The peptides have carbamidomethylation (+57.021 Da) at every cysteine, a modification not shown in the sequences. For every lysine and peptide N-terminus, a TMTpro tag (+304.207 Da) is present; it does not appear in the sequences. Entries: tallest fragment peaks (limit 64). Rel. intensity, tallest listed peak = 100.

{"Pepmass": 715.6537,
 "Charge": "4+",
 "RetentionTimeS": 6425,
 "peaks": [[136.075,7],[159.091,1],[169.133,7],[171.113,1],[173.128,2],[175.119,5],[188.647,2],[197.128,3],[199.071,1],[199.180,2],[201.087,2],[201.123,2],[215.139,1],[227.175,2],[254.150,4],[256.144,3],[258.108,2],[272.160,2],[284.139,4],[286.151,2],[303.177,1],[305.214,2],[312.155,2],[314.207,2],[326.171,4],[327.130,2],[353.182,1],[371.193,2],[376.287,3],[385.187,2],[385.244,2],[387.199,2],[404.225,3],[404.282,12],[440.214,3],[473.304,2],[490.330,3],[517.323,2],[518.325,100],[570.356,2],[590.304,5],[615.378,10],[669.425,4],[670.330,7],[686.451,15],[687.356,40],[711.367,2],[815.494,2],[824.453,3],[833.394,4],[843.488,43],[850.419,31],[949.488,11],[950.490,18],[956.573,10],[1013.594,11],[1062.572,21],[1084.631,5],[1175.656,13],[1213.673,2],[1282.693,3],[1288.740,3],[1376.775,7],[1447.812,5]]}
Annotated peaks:
175.119: y1
303.177: y2
404.225: y3
590.304: y4
687.356: y5
850.419: y6
949.488: y7
1062.572: y8
1175.656: y9
1288.740: y10
404.282: b1
518.325: b2
615.378: b3
843.488: b5
956.573: b6
1013.594: b7
1084.631: b8
1213.673: b9
286.151: y2-NH3
387.199: y3-NH3
670.330: y5-NH3
833.394: y6-NH3
1282.693: b10-H2O
376.287: a1
490.330: a2
815.494: a5
169.133: int. PV-CO
171.113: int. IG
173.128: int. SL-CO
197.128: int. PV
199.180: int. LL-CO
201.087: int. AE
201.123: int. SL
227.175: int. LL
254.150: int. SLA-H2O
256.144: int. PW-CO
258.108: int. GAE
272.160: int. SLA
284.139: int. PW
314.207: int. SLL
326.171: int. PVE
371.193: int. EIGA
385.187: int. PWT
385.244: int. LASL
440.214: int. NPVE
136.075: Imm-Y
159.091: Imm-W
305.214: cleaved tag
Call: VNPVEIGAESLASLLIVYPWTQR [high]
Modifications: only the fixed ones
Formula: C126[13C]7H212N30[15N]2O37
Monoisotopic mass: 2858.5867 Da
Mass error: -0.3 ppm
Intensity explained: 85%
Backbone bonds with an ion: 18 of 22
Precursor neutral mass: 2858.586 Da
Order not fixed by the main ion series: V4-E5, S10-S13

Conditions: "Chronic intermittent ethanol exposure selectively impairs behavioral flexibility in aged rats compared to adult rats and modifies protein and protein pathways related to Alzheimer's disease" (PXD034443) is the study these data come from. This one is from Rattus norvegicus. Sample details: material: hippocampus; time: aged (70 weeks old at start); tmt mix: ethanol gavage and water gavage rats; fraction: 21. Enzymatic digestion was performed using trypsin. The peptides were measured on Q Exactive HF.